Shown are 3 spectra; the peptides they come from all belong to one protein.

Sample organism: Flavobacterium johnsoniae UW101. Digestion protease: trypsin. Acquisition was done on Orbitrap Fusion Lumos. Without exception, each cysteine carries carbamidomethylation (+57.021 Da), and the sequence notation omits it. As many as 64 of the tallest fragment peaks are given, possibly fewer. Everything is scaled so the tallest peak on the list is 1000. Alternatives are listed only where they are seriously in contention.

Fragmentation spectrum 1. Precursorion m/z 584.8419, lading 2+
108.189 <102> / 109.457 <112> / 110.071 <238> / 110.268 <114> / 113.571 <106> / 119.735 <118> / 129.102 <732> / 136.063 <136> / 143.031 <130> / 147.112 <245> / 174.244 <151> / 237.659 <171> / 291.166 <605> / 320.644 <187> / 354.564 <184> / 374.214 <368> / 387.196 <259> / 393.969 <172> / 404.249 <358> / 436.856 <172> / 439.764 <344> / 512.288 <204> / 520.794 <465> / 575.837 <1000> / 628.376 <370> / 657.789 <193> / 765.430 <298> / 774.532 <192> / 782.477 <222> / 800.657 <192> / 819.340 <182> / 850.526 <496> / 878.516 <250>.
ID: RTEIKHIGSK, probability 0.99
Annotated peaks:
mz,ion
110.071,imm. H
129.102,y1-H2O
147.112,y1
291.166,y3
374.214,b6-H2O++
387.196,b3
404.249,y4
439.764,b7++
575.837,prec-H2O++
628.376,b5
765.430,b6
782.477,y7
850.526,a7
878.516,b7

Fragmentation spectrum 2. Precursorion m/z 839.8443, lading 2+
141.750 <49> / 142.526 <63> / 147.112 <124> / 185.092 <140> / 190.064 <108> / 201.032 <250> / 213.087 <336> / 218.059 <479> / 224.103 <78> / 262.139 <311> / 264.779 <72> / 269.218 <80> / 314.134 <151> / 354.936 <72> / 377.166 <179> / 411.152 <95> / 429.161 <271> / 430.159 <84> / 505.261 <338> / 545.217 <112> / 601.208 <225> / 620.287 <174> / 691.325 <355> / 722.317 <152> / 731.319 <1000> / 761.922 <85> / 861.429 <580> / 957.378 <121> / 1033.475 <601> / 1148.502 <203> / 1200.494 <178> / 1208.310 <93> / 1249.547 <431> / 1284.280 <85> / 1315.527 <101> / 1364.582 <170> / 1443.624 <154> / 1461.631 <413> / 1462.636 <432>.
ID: GCPDTDGDGIADKDDK, probability 0.99
Annotated peaks:
mz,ion
147.112,y1
185.092,internal PD-CO
190.064,a2
213.087,internal PD
218.059,b2
262.139,y2
314.134,internal PDT
377.166,y3
429.161,internal PDTD
505.261,y4
601.208,internal PDTDGD
620.287,y5
691.325,y6
722.317,y14-H2O++
731.319,y14++
861.429,y8
1033.475,y10
1148.502,y11
1249.547,y12
1364.582,y13
1443.624,y14-H2O
1461.631,y14
1462.636,y14 M+1

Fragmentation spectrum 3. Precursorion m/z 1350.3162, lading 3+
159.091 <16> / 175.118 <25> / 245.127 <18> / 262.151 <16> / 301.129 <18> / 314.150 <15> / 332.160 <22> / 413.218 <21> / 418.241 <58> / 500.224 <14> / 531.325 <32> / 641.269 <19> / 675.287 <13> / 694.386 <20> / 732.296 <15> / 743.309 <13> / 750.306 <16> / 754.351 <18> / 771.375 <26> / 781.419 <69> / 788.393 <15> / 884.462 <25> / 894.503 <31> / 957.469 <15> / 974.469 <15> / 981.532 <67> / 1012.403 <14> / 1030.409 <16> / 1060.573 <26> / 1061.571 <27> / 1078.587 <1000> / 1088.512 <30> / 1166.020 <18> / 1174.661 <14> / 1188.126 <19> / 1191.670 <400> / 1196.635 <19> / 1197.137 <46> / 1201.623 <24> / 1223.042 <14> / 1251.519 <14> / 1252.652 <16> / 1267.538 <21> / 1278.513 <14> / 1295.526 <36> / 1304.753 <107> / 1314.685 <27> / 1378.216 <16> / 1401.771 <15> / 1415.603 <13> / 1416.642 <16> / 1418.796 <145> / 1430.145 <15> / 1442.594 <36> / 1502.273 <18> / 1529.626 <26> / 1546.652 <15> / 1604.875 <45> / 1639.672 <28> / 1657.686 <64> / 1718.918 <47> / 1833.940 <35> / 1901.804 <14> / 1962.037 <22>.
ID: TSSGSGSGFFDQHFSQPFSVKDNWNILPSLSYIGVSR, probability 0.99
Annotated peaks:
mz,ion
159.091,imm. W
175.118,y1
245.127,y2-NH3
262.151,y2
301.129,internal NW
314.150,internal PFS-H2O
332.160,internal PFS
418.241,y4
500.224,internal QHFS
531.325,y5
694.386,y6
750.306,b9-H2O
781.419,y7
894.503,y8
981.532,y9
1012.403,b11-H2O
1030.409,b11
1060.573,y10-H2O
1061.571,y10-H2O M+1
1078.587,y10
1166.020,b22++
1188.126,y21-NH3++
1191.670,y11
1196.635,y21++
1197.137,y21++ M+1
1223.042,b23++
1267.538,a13
1295.526,b13
1304.753,y12
1401.771,y13-NH3
1418.796,y13
1442.594,b14
1529.626,b15
1604.875,y14
1639.672,b16-H2O
1657.686,b16
1718.918,y15
1833.940,y16
1901.804,b18
1962.037,y17

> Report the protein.
OmpA/MotB domain protein (Fjoh_0697, A5FM39).

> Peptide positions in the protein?
TSSGSGSGFFDQHFSQPFSVKDNWNILPSLSYIGVSR (41-77), GCPDTDGDGIADKDDK (298-313), RTEIKHIGSK (473-482).

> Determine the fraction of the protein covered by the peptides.
63 of 487 residues; coverage 13%.